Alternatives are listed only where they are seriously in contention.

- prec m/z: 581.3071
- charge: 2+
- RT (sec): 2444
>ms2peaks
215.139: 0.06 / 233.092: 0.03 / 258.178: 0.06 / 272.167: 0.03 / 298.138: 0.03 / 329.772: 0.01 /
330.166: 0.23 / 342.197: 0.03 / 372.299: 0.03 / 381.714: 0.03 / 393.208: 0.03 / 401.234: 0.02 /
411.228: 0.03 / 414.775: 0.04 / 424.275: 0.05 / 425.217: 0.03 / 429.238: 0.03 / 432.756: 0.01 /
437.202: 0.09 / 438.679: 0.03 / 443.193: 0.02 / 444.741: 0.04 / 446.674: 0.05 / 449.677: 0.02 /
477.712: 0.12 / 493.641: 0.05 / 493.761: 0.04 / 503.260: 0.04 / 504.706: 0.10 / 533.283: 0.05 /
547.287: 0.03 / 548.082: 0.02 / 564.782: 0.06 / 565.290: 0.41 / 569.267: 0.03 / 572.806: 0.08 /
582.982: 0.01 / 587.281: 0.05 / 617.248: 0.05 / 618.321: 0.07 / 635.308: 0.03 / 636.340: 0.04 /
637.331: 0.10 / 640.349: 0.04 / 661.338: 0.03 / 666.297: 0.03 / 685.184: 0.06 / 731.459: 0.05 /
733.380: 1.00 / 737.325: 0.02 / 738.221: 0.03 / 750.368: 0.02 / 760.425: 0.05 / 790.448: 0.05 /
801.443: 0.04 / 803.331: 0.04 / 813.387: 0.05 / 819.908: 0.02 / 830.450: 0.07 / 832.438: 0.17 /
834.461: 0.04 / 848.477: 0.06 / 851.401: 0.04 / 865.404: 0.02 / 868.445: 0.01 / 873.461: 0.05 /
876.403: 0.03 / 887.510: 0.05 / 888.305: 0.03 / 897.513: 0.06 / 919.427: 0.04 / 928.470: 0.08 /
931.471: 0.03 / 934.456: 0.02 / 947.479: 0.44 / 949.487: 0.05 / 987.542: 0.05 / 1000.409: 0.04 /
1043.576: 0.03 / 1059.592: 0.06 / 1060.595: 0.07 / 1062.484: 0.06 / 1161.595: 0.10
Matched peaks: 733.380 y6; 947.479 y8; 330.166 b3; 832.438 y7; 572.806 precursor-NH3^2; 215.139 b2; 429.238 b4; 411.228 b4-H2O
Best hit: LTDVISQTER
Est. probability: 80%

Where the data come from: The peptides come from proteins digested with trypsin. Source instrument: timsTOF Pro.